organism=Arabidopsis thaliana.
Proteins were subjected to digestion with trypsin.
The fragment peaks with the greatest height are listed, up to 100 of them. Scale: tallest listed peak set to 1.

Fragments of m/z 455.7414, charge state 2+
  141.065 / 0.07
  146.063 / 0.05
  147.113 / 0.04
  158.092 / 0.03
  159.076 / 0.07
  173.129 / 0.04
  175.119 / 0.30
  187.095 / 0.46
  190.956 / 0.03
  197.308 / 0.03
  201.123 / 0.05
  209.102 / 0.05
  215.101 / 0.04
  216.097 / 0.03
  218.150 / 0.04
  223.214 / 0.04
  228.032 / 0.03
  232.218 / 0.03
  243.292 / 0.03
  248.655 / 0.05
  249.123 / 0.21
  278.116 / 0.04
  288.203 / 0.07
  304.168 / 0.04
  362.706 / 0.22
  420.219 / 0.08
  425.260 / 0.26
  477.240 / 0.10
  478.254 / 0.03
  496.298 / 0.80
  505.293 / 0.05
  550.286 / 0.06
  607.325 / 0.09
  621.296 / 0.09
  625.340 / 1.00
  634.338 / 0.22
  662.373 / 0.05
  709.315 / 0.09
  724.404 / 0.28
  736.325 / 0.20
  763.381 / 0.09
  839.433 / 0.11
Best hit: ADVEAHLR, 0.99
Formula: C38H63N13O13 | Backbone bonds with an ion: 7 of 7 | Order not shown by the fragments: none
Peaks accounted for:
158.092,y1-NH3
159.076,a2
175.119,y1
209.102,internal AH
215.101,internal DV
248.655,y4++
288.203,y2
304.168,y5-H2O++
362.706,y6++
420.219,y7++
425.260,y3
496.298,y4
607.325,y5-H2O
625.340,y5
724.404,y6
839.433,y7